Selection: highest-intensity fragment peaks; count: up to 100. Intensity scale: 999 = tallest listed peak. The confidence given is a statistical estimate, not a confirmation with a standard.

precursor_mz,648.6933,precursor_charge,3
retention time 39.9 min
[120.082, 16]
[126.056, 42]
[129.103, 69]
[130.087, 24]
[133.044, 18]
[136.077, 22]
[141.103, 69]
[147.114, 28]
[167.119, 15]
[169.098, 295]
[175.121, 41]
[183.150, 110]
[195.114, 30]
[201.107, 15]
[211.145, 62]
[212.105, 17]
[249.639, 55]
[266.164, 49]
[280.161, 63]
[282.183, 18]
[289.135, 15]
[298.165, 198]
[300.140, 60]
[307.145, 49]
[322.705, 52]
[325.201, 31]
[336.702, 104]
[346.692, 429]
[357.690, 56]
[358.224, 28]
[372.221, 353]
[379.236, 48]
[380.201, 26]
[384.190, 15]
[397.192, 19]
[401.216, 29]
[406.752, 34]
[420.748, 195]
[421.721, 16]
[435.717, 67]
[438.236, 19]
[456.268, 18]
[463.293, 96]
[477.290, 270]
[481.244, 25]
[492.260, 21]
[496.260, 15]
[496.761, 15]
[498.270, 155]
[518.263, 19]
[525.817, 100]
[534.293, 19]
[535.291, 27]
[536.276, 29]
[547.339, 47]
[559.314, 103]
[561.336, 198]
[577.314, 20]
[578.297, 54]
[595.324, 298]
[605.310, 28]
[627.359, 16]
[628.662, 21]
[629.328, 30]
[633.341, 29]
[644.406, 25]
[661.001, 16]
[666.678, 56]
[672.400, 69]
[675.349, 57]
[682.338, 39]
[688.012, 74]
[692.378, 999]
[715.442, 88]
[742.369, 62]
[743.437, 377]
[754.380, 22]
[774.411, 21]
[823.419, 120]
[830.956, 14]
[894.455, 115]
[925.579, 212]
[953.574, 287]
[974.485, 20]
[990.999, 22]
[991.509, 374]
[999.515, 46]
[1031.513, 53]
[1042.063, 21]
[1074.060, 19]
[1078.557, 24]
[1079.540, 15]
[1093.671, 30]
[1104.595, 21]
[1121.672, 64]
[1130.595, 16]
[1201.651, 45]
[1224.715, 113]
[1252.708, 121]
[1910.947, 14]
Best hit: APRPHLAPLPAMPPPPER, probability 0.99
PTMs: none
Formula: C89H142N26O21S
Precursor mass error: +0.9 ppm
Matched intensity: 81%
Backbone bonds with an ion: 14 of 17
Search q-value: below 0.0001
Protein match: Ataxin-2-like protein (LOC113495904, A0A7E5VQT9)
Species: Trichoplusia ni
Observed mass: 1943.058 Da
Labelled peaks:
y1 +R: 175.121
y3 +PE: 401.216
y4 +P: 498.270
y4 2+: 249.639
y5 +P: 595.324
y5 2+: 298.165
y6 +P: 692.378
y6 2+: 346.692
y7 +M: 823.419
y8 +A: 894.455
y9 +P: 991.509
y9 2+: 496.260
y10 +L: 1104.595
y11 +P: 1201.651
b2 +AP: 169.098
b3 +R: 325.201
b5 +PH: 559.314
b5 2+: 280.161
b6 +L: 672.400
b6 2+: 336.702
b7 +A: 743.437
b7 2+: 372.221
b8 2+ +P: 420.748
b9 +L: 953.574
b9 2+: 477.290
b10 2+ +P: 525.817
b11 +A: 1121.672
b11 2+: 561.336
b12 +M: 1252.708
y3-NH3: 384.190
y4-NH3: 481.244
y5-H2O: 577.314
y5-NH3: 578.297
y6-NH3: 675.349
y9-NH3: 974.485
a2: 141.103
a6: 644.406
a7: 715.442
a9: 925.579
a11: 1093.671
a12: 1224.715
int(PP-CO): 167.119
int(PL-CO): 183.150
int(PP): 195.114
int(PL): 211.145
int(LAP): 282.183
int(PAM): 300.140
int(APLP): 379.236
int(PAMP): 397.192
int(PPPPE): 518.263
y9 2+ isotope: 496.761

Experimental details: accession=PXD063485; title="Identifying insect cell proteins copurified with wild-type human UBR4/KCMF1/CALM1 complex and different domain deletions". The sample comes from Trichoplusia ni. The sample: strain: High Five cells; material: purified recombinant human UBR4/KCMF1/CALM1 complex with copurified insect proteins; extract: HisTrap affinity and size-exclusion purification. The proteins underwent trypsin digestion. Acquisition details: instrument Orbitrap Exploris 480, fragmentation HCD.